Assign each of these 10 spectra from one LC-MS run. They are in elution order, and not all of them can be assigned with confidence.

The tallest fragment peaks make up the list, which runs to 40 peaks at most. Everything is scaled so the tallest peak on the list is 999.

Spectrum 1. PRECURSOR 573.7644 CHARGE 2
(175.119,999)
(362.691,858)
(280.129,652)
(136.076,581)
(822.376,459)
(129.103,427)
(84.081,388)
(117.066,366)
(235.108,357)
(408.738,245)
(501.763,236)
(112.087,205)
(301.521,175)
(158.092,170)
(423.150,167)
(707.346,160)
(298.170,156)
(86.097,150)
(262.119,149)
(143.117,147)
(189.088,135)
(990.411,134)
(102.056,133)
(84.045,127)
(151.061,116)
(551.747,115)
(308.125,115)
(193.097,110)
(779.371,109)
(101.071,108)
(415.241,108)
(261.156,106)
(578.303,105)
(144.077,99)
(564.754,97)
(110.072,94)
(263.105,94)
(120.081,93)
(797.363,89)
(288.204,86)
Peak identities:
175.12: y1
362.69: y5^2+
280.13: a2
136.08: Y immonium
822.38: y6-NH3
117.07: a1
112.09: R-NH3 immonium
158.09: y1-NH3
423.15: b3
707.35: y5-NH3
298.17: y4^2+
102.06: E immonium
84.05: E-H2O immonium
308.13: b2
415.24: y3-NH3
578.30: y4-NH3
564.75: p-H2O^2+
Peptide: [+57.0215]-SYDEYTRR
Match confidence: 70%

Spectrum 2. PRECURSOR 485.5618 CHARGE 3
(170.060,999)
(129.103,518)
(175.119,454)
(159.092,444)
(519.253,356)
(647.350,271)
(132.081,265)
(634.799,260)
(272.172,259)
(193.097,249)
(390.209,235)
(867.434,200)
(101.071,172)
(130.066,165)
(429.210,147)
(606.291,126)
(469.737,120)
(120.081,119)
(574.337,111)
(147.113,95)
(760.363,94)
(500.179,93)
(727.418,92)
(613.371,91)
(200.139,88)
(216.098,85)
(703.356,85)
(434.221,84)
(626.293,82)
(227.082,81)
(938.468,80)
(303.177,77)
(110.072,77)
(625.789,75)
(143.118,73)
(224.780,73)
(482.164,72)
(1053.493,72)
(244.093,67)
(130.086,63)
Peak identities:
175.12: y1
159.09: W immonium
519.25: y4
634.80: y11^2+
390.21: y3
867.43: y6
101.07: Q immonium
606.29: y10^2+
469.74: y7^2+
216.10: int. GGT
434.22: y6^2+
626.29: y11-H2O^2+ isotope
938.47: y7
303.18: y2
625.79: y11-H2O^2+
1053.49: y8
Peptide: WGGTDAYK[+57.0215]ESQR
Match confidence: 30%

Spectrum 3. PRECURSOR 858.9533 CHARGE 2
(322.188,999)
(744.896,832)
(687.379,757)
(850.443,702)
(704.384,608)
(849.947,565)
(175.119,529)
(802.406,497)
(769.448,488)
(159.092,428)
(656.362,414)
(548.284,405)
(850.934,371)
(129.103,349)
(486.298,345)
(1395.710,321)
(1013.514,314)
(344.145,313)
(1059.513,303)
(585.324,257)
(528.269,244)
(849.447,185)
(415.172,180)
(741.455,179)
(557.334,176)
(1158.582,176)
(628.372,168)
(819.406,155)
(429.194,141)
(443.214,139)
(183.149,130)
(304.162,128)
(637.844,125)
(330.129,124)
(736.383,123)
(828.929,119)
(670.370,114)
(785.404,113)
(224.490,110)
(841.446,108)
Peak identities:
322.19: y2
744.90: y12^2+
687.38: y11^2+
850.44: p-NH3^2+
704.38: y5
849.95: p-H2O^2+
175.12: y1
802.41: y13^2+
769.45: b7
548.28: y4
1395.71: b12
1013.51: b9
344.15: b3
1059.51: y8-NH3
741.46: a7
1158.58: y9-NH3
819.41: y6
443.21: b4
637.84: y10^2+
330.13: int. N[+0.9840]DV
736.38: y12-NH3^2+
Peptide: LN[+0.9840]DVVVKEDRPEFR
Match confidence: 99%

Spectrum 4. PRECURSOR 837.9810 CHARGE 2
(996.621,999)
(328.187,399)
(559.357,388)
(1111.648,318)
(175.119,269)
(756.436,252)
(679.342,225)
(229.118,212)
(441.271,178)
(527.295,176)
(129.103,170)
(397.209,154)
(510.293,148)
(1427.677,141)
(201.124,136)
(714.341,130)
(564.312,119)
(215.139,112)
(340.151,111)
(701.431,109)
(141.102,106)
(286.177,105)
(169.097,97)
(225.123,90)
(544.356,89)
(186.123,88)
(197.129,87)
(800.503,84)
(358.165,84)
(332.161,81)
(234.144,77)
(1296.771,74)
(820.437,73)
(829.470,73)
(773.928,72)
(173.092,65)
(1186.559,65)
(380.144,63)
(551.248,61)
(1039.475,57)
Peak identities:
996.62: y9
1111.65: y10
175.12: y1
679.34: b5
564.31: b4
701.43: y6
800.50: y7
1296.77: y11
829.47: p-NH3^2+
773.93: y13^2+
551.25: int. SYK[+57.0215]D
Peptide: KSYK[+57.0215]DPVVATQIIR
Match confidence: 85%

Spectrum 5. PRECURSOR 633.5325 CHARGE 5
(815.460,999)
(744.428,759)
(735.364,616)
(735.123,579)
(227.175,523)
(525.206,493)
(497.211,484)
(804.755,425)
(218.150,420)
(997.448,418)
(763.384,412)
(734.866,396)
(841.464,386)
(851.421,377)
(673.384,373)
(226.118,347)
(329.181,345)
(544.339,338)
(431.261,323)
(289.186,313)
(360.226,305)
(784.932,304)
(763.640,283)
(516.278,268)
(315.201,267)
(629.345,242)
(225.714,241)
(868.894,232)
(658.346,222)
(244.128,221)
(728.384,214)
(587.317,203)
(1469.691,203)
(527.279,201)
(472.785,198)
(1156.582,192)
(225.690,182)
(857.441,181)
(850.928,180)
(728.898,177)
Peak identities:
815.46: y9
744.43: y8
227.18: b2
804.76: y24^3+
218.15: y2
673.38: y7
544.34: y6
431.26: y5
289.19: y3
360.23: y4
629.35: y14^2+
Peptide: ILSDANHPLVQRVDTMDGAADKAAELAAAAK isolated at M+1
Match confidence: 90%

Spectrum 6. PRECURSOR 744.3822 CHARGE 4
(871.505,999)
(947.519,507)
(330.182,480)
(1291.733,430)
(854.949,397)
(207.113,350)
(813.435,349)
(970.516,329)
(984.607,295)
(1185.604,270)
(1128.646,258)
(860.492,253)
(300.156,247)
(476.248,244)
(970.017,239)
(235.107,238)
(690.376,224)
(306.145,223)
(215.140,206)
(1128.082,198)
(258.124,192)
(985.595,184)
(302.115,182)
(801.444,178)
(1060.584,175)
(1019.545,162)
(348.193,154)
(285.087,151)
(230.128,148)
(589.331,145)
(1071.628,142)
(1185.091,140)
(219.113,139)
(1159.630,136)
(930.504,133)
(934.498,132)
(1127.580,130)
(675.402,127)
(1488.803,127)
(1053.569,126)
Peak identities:
947.52: y9
330.18: b3-H2O
813.44: y15^2+
970.52: y18^2+ isotope
860.49: y8
300.16: int. EVA
476.25: y4
970.02: y18^2+
690.38: y6
306.15: int. SFA
1128.08: y21^2+ isotope
1060.58: y10
1019.55: y19^2+
348.19: b3
589.33: y5
1185.09: y22^2+
930.50: y9-NH3
934.50: y17^2+
1127.58: y21^2+
1488.80: y14
Peptide: ISFAWDSEVAEIHGDQKLSGLTLNNTK isolated at M+1
Match confidence: 99%

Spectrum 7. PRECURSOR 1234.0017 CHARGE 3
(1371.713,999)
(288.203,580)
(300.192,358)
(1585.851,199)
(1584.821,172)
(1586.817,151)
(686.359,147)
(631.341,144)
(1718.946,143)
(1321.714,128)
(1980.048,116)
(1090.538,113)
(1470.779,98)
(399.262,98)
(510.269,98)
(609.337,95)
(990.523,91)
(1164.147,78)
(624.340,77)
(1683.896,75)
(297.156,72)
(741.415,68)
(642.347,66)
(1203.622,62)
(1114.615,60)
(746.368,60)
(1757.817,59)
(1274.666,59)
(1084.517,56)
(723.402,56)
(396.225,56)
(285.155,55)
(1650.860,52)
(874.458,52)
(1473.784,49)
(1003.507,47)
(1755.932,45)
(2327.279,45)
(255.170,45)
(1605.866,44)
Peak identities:
1371.71: y12
288.20: y2
300.19: b3
1585.85: y31^2+
1584.82: y14
686.36: y12^2+
631.34: y5
1718.95: b17
1321.71: b13
1980.05: y19
1090.54: y9
1470.78: y13
399.26: b4
510.27: int. PGAAVN
990.52: y19^2+
1164.15: b24^2+
624.34: b7-H2O
1683.90: y15
297.16: int. PGAA
741.42: b8
642.35: b7
1203.62: y10
1114.62: b23^2+
746.37: y6
1274.67: y11
723.40: b8-H2O
396.23: int. PGAAV
285.16: int. GIN
874.46: y7
1003.51: y8
2327.28: b24
1605.87: b16
Peptide: SIVVEGGVISDHKGINLPGAAVNVPALSEKDVEDLR isolated at M+2
Match confidence: 99%

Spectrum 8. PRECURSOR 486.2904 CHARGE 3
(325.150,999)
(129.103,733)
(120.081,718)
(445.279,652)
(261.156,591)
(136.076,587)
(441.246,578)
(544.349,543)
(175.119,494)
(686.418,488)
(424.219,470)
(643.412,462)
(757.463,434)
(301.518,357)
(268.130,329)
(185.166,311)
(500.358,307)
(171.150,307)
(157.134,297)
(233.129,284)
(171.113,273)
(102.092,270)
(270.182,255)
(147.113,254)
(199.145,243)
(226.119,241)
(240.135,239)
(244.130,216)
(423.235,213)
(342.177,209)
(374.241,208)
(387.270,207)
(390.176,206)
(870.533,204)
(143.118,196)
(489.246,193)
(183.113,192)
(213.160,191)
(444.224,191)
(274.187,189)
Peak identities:
325.15: b3-NH3
129.10: y1-H2O
445.28: y4
261.16: y2
136.08: Y immonium
441.25: b4
544.35: y5
424.22: b4-NH3
643.41: y6
268.13: b2-NH3
185.17: int. IV-CO
171.15: int. VV-CO
171.11: int. VA
270.18: int. VVA
147.11: y1
199.15: int. VV
244.13: y2-NH3
423.24: b4-H2O
342.18: b3
374.24: y3
143.12: int. VA-CO
213.16: int. IV
Peptide: [+57.0215]-QVGVPYIVVALNK
Match confidence: 45%

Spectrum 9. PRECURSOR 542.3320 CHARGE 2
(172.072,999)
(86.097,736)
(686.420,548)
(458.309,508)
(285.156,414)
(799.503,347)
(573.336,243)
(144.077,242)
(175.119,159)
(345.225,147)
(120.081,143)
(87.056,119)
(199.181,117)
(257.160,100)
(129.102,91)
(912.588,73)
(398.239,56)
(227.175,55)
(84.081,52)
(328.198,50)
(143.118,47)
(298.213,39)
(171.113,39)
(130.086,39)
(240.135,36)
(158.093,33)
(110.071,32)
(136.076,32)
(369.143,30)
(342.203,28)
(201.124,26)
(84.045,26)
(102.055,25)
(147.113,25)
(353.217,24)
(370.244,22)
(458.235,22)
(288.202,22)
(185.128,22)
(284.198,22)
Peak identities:
172.07: b2
86.10: L/I immonium
686.42: y6
458.31: y4
285.16: b3
799.50: y7
573.34: y5
144.08: a2
175.12: y1
345.23: y3
87.06: a1
199.18: int. LI-CO
257.16: a3
912.59: y8
398.24: b4
227.18: int. LI
328.20: y3-NH3
143.12: int. GL-CO
171.11: int. GL
158.09: y1-NH3
342.20: int. ILD
370.24: a4
288.20: y2
284.20: int. GLI
Peptide: [+57.0215]-GGLILDIGLR
Match confidence: 75%

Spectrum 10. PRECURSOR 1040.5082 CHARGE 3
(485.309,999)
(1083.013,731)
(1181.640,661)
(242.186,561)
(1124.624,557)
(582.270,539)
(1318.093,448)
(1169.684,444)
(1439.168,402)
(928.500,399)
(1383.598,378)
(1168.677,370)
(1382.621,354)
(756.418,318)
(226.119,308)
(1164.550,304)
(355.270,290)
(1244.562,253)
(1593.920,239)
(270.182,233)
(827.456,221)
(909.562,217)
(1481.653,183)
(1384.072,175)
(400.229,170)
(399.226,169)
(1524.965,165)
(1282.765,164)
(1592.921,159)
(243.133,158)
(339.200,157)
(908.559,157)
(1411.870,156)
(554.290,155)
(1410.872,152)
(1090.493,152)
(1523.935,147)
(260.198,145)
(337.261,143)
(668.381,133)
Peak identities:
1083.01: y18^2+
242.19: b2
582.27: y4
1318.09: y21^2+
1439.17: y23^2+
1382.62: y22^2+
226.12: y3^2+
1164.55: y19^2+
355.27: b3
1244.56: y20^2+
1481.65: y12
1090.49: y9
337.26: b3-H2O
Peptide: LKIEFC[+57.0215]YPTEVTRPYMPAPQDMFER isolated at M+1
Match confidence: 90%

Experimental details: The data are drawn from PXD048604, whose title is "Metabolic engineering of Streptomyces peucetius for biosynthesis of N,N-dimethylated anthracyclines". The sample comes from Streptomyces peucetius subsp. caesius. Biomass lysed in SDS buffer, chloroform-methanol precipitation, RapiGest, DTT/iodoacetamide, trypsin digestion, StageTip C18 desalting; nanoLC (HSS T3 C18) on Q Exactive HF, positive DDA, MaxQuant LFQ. The protease here was trypsin. Instrument: Q Exactive HF (fragmentation by HCD).